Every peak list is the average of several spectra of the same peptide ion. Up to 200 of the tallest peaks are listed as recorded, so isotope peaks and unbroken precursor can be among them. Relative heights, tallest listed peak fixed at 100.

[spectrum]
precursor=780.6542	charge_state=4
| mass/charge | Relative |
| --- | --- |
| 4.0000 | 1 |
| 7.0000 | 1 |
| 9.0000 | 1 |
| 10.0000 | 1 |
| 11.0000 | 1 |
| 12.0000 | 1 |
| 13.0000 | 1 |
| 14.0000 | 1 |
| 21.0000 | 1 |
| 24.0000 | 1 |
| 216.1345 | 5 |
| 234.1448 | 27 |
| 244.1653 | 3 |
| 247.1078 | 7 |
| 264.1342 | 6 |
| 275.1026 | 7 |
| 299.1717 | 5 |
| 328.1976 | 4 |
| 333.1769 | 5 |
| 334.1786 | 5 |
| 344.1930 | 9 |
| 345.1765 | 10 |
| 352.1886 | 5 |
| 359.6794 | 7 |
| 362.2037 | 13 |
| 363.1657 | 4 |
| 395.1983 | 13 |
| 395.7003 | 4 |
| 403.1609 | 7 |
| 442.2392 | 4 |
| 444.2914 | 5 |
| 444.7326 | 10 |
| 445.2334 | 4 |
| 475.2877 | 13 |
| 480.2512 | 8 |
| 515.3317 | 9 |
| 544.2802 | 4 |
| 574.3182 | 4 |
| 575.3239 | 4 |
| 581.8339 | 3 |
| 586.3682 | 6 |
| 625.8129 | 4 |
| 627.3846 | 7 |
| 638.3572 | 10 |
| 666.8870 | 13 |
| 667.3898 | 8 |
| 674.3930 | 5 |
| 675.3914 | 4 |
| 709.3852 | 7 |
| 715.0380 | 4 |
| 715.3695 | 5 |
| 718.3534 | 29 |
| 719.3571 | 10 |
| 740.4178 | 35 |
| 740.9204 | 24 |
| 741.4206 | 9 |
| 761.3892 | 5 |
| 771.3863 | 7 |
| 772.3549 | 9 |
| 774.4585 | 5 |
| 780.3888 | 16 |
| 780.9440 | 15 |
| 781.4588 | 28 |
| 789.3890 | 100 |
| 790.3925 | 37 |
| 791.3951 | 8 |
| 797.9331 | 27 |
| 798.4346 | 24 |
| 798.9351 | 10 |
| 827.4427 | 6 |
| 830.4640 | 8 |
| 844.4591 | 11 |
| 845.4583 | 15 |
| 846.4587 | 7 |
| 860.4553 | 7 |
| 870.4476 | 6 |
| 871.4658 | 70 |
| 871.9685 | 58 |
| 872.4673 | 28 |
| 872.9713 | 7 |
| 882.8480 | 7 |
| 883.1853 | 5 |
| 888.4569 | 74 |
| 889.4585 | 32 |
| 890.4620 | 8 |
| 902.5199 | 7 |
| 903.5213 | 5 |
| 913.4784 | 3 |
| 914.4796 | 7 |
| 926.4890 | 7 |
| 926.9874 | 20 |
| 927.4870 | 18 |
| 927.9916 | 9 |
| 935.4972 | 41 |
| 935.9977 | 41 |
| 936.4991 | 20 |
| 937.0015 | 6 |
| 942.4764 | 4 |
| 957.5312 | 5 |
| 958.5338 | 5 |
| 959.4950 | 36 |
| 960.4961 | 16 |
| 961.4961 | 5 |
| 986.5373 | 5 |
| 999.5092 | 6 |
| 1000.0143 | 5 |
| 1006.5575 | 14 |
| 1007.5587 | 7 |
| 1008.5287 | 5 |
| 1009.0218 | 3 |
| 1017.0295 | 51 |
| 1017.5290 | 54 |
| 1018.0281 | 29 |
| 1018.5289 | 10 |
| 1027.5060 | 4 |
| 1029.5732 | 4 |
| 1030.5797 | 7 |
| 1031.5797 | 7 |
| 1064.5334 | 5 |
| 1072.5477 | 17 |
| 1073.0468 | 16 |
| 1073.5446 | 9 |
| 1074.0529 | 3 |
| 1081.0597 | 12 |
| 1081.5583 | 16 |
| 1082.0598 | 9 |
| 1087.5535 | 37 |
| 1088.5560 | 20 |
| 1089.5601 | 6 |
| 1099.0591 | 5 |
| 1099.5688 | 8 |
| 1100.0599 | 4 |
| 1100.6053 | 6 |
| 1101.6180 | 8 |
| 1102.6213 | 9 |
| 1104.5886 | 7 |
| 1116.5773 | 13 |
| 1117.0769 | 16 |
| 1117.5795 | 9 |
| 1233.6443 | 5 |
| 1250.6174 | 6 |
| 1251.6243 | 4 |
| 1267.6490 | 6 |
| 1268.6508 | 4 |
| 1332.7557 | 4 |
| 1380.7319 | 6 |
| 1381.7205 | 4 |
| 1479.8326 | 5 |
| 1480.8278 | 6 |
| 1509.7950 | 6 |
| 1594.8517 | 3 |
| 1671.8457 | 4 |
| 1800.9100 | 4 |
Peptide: KAQNFEAVAQYQFDFGLRPSLAYLQSK (almost certain, 99%)
Mods: none
Calculated mass: 3118.5876 Da
Bond coverage: 19 of 26
From protein: Outer membrane porin C (ompC, P06996)
Location: 276-302
Species: Escherichia coli
Peak assignments: 216.1345: y2-H2O; 234.1448: y2; 299.1717: int. VAQ; 328.1976: b3; 344.1930: y3-H2O; 345.1765: y3-NH3; 359.6794: b6++; 362.2037: y3; 363.1657: int. AQY; 395.1983: b7++; 395.7003: b7++ iso1; 442.2392: b4; 444.7326: b8++; 445.2334: b8++ iso1; 475.2877: y4; 480.2512: b9++; 544.2802: b10++; 581.8339: y10++; 625.8129: b11++; 638.3572: y5; 666.8870: y12++; 667.3898: y12++ iso1; 709.3852: y6; 718.3534: b6; 719.3571: b6 iso1; 740.4178: y13++; 740.9204: y13++ iso1; 741.4206: y13++ iso2; 761.3892: a7; 771.3863: b7-H2O; 789.3890: b7; 790.3925: b7 iso1; 791.3951: b7 iso2; 797.9331: y14++; 798.4346: y14++ iso1; 798.9351: y14++ iso2; 860.4553: a8; 870.4476: b8-H2O; 871.4658: y15++; 871.9685: y15++ iso1; 872.4673: y15++ iso2; 872.9713: y15++ iso3; 888.4569: b8; 889.4585: b8 iso1; 890.4620: b8 iso2; 926.4890: y16-H2O++; 926.9874: y16-NH3++; 927.4870: y16-NH3++ iso1; 927.9916: y16-NH3++ iso2; 935.4972: y16++; 935.9977: y16++ iso1; 936.4991: y16++ iso2; 937.0015: y16++ iso3; 942.4764: b9-NH3; 959.4950: b9; 960.4961: b9 iso1; 961.4961: b9 iso2; 1006.5575: y9; 1007.5587: y9 iso1; 1017.0295: y17++; 1017.5290: y17++ iso1; 1018.0281: y17++ iso2; 1018.5289: y17++ iso3; 1072.5477: y18-NH3++; 1073.0468: y18-NH3++ iso1; 1073.5446: y18-NH3++ iso2; 1074.0529: y18-NH3++ iso3; 1081.0597: y18++; 1081.5583: y18++ iso1; 1082.0598: y18++ iso2; 1087.5535: b10; 1088.5560: b10 iso1; 1089.5601: b10 iso2; 1116.5773: y19++; 1117.0769: y19++ iso1; 1117.5795: y19++ iso2; 1250.6174: b11; 1251.6243: b11 iso1; 1332.7557: y12; 1479.8326: y13; 1480.8278: y13 iso1; 1594.8517: y14

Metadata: The sample originates from Escherichia coli. Precursor fragmentation: HCD.